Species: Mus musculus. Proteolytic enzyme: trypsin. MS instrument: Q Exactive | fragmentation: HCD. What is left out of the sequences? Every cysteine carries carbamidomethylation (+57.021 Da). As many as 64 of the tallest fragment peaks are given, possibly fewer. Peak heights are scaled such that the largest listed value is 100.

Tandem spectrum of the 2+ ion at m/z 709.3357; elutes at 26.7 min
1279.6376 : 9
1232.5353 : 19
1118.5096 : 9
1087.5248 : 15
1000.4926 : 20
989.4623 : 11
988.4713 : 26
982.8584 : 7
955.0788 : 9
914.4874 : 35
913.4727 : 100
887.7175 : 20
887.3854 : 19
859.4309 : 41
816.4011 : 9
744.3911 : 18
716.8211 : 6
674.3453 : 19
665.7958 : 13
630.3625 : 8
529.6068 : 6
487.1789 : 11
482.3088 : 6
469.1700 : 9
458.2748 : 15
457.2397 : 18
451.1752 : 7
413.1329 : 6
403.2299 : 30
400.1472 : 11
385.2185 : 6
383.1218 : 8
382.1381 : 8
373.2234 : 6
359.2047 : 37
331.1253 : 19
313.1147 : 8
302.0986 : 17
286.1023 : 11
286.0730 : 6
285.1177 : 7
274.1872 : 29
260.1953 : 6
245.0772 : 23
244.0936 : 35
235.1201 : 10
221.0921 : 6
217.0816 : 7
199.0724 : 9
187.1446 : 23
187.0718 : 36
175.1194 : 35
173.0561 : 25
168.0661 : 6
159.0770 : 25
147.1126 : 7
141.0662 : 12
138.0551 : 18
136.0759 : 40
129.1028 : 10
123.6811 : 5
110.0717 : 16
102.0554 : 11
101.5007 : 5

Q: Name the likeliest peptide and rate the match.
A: DGASSSPAASEVPSR
Probability: 0.99
Lower-ranked matches: nothing close

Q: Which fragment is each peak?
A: [(175.1194, "y1"), (359.2047, "y3"), (458.2748, "y4"), (674.3453, "y6"), (913.4727, "y9"), (457.2397, "y9(2+)"), (1000.4926, "y10"), (1087.5248, "y11"), (173.0561, "b2"), (244.0936, "b3"), (331.1253, "b4"), (313.1147, "b4-H2O"), (400.1472, "b5-H2O"), (487.1789, "b6-H2O"), (102.0554, "immonium E")]
Looks chimeric with: GEDEEDNNLEVR, 2+, precursor 709.81. Ions: b2 187.0718, y2 274.1872, b3 302.0986, y3 403.2299, y5 630.3625, y7 859.4309, y8 988.4713, y10 1232.5353